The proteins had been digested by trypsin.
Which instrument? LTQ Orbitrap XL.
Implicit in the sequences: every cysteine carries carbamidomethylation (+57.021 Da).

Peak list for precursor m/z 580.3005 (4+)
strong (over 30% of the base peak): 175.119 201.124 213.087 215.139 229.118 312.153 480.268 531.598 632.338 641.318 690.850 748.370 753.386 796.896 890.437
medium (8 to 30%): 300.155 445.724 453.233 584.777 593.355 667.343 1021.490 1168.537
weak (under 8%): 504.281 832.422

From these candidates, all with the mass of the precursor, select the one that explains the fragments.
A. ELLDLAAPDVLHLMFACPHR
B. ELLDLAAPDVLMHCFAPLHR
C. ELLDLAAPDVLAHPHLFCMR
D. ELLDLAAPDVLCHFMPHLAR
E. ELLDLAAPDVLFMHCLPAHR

The peptide is ELLDLAAPDVLFMHCLPAHR (E). Tally of matched b and y ions: 9 for A, 10 for B, 9 for C, 10 for D and 15 for E.

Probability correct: 0.99
Fragment ions:
480.268 y4+
796.896 y13++
531.598 y13+++
213.087 int PD
753.386 y6+
748.370 y12++
229.118 int LD
201.124 int LD-CO
215.139 a2+
890.437 y7+
175.119 y1+
641.318 y10++
312.153 int PDV
690.850 y11++
453.233 b4-H2O+
584.777 y9++
445.724 y7++
1021.490 y8+
1168.537 y9+
593.355 y5+
300.155 int DLA
832.422 y14++